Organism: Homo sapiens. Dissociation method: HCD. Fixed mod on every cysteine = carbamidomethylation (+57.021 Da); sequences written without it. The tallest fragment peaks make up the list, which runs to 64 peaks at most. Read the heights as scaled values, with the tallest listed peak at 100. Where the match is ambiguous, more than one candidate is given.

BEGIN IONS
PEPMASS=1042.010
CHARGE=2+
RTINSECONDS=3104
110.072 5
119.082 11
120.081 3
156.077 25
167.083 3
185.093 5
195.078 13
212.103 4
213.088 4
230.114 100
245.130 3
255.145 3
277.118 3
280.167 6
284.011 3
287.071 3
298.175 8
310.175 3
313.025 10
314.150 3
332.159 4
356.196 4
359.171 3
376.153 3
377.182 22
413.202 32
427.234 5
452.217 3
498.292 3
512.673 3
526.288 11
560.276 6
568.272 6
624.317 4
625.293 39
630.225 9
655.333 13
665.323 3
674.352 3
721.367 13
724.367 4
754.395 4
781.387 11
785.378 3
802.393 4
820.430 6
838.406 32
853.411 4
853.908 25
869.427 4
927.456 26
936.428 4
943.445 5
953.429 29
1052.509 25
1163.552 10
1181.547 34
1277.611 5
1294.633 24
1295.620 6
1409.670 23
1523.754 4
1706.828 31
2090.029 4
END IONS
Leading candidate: TQFPSLDIEVDGGVGPDTVH (0.90)
Modified residues: none
Chemical formula: C91H139N23O33
Monoisotopic mass: 2081.9906 Da
Intensity explained: 80%
Backbone bonds with an ion: 15 of 19
Species: Homo sapiens
Order taken from the database: T1-Q2, P4-L6, P16-D17
Matched peaks: 156.08 [y1] | 255.15 [y2] | 356.20 [y3] | 568.27 [y5] | 625.29 [y6] | 724.37 [y7] | 781.39 [y8] | 838.41 [y9] | 953.43 [y10] | 1052.51 [y11] | 1181.55 [y12] | 1294.63 [y13] | 1409.67 [y14] | 1706.83 [y17] | 853.91 [y17++] | 927.46 [y18++] | 230.11 [b2] | 377.18 [b3] | 674.35 [b6] | 1163.55 [y12-H2O] | 212.10 [b2-H2O] | 213.09 [b2-NH3] | 359.17 [b3-H2O] | 167.08 [int. PS-H2O] | 185.09 [int. PS] | 245.13 [int. FP] | 280.17 [int. PSL-H2O] | 298.18 [int. PSL] | 314.15 [int. FPS-H2O] | 332.16 [int. FPS] | 413.20 [int. PSLD] | 526.29 [int. PSLDI] | 655.33 [int. PSLDIE] | 110.07 [imm. H] | 120.08 [imm. F]